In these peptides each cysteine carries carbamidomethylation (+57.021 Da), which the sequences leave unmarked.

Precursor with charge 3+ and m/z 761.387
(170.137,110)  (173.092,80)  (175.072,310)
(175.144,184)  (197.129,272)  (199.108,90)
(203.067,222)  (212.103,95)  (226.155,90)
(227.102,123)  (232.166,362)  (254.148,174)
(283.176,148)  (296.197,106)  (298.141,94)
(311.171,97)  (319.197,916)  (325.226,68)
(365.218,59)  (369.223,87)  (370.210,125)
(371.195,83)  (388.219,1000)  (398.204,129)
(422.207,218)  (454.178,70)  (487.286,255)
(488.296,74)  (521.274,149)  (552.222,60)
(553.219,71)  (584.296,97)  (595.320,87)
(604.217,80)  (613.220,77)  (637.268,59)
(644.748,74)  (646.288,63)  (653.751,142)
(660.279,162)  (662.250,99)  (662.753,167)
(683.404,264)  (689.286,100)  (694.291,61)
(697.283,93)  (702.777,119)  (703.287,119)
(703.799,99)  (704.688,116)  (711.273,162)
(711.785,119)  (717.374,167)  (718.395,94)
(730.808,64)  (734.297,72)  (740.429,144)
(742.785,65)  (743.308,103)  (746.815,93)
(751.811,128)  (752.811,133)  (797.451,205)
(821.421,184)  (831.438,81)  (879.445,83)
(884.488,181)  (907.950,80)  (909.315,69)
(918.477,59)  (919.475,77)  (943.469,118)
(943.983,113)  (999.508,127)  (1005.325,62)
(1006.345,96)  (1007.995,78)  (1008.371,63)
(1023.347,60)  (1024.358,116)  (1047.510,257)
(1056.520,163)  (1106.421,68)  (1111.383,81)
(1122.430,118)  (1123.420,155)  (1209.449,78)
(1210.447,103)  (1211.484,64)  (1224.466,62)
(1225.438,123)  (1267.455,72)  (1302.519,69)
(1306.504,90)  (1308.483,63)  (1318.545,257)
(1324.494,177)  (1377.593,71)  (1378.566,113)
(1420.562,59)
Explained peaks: 369.223 is y3; 595.320 is y5; 704.688 is y20(3+); 821.421 is y7; 879.445 is y16(2+); 907.950 is y17(2+); 943.469 is y18(2+); 1007.995 is y19(2+); 1047.510 is y9; 1056.520 is y20(2+)
Possible identities: {"VAPEAGPQSAAQKPEPEPEPPR": 0.90}
Modifications: none | Explained intensity: 9% | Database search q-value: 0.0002 | Neutral mass: 2281.139 Da | Order taken from the database: V1-A2, P7-K13, P14-E15, P16-E17, P18-E19, P20-R22

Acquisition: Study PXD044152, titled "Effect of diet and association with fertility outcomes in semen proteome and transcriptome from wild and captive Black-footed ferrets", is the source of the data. Derived from Mustela nigripes. Conditions of this sample: material: semen (pooled by diet group); method: C18 nanoLC 60 min, Orbitrap Exploris 480, data-dependent acquisition. Digestion: trypsin.